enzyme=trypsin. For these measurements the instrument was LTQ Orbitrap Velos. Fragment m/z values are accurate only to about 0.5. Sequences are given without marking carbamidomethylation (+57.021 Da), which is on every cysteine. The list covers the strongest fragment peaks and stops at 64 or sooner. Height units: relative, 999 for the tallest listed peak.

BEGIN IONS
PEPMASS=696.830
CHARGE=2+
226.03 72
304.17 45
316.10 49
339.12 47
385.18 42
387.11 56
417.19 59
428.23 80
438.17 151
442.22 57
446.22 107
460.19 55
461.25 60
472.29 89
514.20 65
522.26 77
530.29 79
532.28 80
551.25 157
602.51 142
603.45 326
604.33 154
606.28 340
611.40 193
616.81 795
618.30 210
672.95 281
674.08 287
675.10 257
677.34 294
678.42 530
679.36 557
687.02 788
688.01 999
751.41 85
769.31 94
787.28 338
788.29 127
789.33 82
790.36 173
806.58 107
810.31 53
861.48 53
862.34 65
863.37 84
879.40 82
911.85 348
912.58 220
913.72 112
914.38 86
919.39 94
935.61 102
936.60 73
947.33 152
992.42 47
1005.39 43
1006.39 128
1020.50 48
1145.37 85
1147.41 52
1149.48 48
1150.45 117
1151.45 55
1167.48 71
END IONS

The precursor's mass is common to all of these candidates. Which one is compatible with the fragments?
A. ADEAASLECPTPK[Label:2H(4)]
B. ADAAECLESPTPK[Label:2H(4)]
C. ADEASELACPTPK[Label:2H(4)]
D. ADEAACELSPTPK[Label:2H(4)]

Selected: C, ADEASELACPTPK[Label:2H(4)].

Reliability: highly likely
Peak labels:
mz,ion
316.10,b3+
339.12,y6++
387.11,b4+
428.23,y4-H2O+
446.22,y4+
460.19,y8++
530.29,y10-H2O++
606.28,y5+
677.34,y6+
688.01,prec-H2O++
769.31,b8-H2O+
787.28,b8+
788.29,b8+ 13C
790.36,y7+
919.39,y8+
947.33,b9+
1006.39,y9+
1145.37,b11+